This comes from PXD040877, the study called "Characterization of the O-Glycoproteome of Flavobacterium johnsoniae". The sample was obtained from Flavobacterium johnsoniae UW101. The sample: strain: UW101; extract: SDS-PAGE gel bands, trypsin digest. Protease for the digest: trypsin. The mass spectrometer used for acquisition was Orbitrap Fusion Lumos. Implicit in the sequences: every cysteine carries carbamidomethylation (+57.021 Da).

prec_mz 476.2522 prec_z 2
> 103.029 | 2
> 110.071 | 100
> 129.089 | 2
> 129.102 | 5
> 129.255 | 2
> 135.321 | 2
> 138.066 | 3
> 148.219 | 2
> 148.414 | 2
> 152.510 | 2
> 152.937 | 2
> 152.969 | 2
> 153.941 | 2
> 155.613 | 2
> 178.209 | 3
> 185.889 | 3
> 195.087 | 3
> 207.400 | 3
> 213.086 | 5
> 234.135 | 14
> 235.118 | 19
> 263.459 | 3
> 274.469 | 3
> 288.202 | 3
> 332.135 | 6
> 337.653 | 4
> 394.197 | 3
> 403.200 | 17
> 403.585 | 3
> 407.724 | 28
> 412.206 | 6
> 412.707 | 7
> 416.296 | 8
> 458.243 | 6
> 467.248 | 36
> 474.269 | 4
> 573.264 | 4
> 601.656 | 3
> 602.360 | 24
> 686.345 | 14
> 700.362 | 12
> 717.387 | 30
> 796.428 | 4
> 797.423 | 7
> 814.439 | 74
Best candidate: HPDADRLK
Conf.: high, 99%
Other candidates: nothing close
Modified residues: none | Formula: C40H66N14O13 | Calculated mass: 950.4934 Da | Mass error: -3.7 ppm | Cleavages seen: 5 of 7 | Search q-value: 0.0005 | Protein match: Phenylalanine--tRNA ligase beta subunit (pheT, A5FFM8) | Residues: 59-66 | Species: Flavobacterium johnsoniae | Precursor neutral mass: 950.490 Da | Stretches of unproven order: A4-D5, R6-L7
Matched peaks: 110.071 imm(H), 129.102 y1-H2O+, 213.086 internal-PD, 235.118 b2+, 332.135 b3-H2O+, 337.653 b6-H2O++, 394.197 b7-H2O++, 403.200 b7++, 407.724 y7++, 416.296 y3+, 467.248 prec-H2O++, 602.360 y5+, 700.362 y6-NH3+, 717.387 y6+, 796.428 y7-H2O+, 814.439 y7+